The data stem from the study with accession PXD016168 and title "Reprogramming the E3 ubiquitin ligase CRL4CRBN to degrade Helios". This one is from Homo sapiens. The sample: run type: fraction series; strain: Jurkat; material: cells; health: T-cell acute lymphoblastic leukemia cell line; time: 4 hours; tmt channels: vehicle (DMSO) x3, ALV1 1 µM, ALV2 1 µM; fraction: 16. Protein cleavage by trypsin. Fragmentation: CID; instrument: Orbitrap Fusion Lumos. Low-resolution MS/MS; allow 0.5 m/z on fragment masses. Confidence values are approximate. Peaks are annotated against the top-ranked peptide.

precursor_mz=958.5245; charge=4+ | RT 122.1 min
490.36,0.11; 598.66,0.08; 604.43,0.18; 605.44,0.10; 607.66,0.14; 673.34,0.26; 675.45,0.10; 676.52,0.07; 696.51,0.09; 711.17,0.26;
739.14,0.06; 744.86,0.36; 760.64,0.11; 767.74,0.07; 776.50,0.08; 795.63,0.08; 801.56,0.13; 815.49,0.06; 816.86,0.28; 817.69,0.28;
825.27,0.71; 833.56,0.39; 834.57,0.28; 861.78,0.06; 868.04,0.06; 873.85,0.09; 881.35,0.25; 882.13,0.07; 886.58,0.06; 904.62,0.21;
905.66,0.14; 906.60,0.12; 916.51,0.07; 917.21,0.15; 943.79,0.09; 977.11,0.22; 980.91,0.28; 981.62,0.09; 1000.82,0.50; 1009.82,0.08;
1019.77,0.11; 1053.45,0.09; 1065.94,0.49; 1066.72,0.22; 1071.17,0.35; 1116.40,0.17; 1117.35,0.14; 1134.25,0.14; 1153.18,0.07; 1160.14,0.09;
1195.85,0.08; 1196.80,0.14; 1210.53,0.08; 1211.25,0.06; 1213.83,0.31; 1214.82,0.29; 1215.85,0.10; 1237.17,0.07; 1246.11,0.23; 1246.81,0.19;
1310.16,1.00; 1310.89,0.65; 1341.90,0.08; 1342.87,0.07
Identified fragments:
490.36,y3 +GGK(tmt)
604.43,y4 +N
675.45,y5 +A
776.50,y6 +T
833.56,y7 +G
904.62,y8 +A
1213.83,y11 +PLV
607.66,y11^2
1341.90,y12 +Q
1000.82,y19^2
696.51,b13^2
760.64,b14^2 +Q
881.35,b16^2 +IQ
980.91,b18^2 +AQ
1065.94,b20^2 +GI
1116.40,b21^2 +T
1310.16,b25^2
815.49,y7-H2O
886.58,y8-H2O
1195.85,y11-H2O
1196.80,y11-NH3
905.66,y8 isotope
1214.82,y11 isotope
1342.87,y12 isotope
ID: (tmt)-APPSSSVTGAHVAQIQAQGITSTAQPLVAGTANGGK(tmt)
Reliability: 0.90
Chemical formula: C159[13C]8H278N46[15N]2O54
Mass error: -0.1 ppm
Intensity explained: 44%
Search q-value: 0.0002
Protein's organism: Homo sapiens
Neutral mass: 3830.069 Da
Residues the ladder does not order: A1-A13, I15-Q16, G19-I20, S22-A24, P26-V28, G34-K36